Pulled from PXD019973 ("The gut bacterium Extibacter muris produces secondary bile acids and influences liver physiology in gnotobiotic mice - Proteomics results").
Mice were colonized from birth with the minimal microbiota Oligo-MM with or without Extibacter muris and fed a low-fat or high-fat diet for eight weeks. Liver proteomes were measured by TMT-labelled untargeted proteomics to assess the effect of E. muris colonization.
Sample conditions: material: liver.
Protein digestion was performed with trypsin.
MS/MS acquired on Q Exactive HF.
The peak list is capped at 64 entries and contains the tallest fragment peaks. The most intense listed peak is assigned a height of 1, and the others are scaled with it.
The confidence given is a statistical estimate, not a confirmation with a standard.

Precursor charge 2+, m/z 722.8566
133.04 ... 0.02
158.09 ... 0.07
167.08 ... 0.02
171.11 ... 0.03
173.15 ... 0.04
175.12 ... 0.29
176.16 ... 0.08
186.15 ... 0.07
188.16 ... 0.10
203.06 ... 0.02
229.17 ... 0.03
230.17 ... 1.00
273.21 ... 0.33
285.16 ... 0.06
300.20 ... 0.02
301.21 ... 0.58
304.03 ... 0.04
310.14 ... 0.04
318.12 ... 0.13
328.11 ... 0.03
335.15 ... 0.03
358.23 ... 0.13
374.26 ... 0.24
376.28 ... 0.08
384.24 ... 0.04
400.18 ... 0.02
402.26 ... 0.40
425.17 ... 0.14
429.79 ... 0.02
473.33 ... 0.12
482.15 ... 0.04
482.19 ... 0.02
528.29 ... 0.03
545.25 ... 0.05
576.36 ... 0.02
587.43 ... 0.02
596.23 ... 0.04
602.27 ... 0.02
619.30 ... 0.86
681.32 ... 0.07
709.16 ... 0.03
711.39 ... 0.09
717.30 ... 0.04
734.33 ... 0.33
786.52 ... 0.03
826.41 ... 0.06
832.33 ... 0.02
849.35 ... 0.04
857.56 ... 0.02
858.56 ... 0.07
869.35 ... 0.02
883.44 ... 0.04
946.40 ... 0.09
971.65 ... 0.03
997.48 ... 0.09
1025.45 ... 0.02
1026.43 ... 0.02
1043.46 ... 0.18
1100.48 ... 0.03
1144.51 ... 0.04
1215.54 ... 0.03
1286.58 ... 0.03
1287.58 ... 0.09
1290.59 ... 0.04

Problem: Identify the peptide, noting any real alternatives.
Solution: (+229.16)-ATPPDDGNLC(+57.02)R, very strong, 99%

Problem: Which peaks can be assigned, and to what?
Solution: 133.04 (immonium C(cam)), 158.09 (y1-NH3), 175.12 (y1), 230.17 (cleaved tag), 273.21 (a1), 285.16 (internal-GNL), 301.21 (b1), 310.14 (internal-PPD), 318.12 (y2-NH3), 328.11 (internal-PDD), 335.15 (y2), 374.26 (a2), 384.24 (b2-H2O), 400.18 (internal-DGNL), 402.26 (b2), 425.17 (internal-PPDD), 482.19 (internal-PPDDG), 545.25 (y4-NH3), 596.23 (internal-PPDDGN), 602.27 (y5-NH3), 619.30 (y5), 711.39 (b5), 717.30 (y6-NH3), 734.33 (y6), 826.41 (b6), 832.33 (y7-NH3), 849.35 (y7), 883.44 (b7), 946.40 (y8), 997.48 (b8), 1025.45 (y9-H2O), 1026.43 (y9-NH3), 1043.46 (y9), 1144.51 (y10)

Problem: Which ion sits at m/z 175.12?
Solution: Identity of m/z 175.12: y1 - the last residue (R), charge 1+.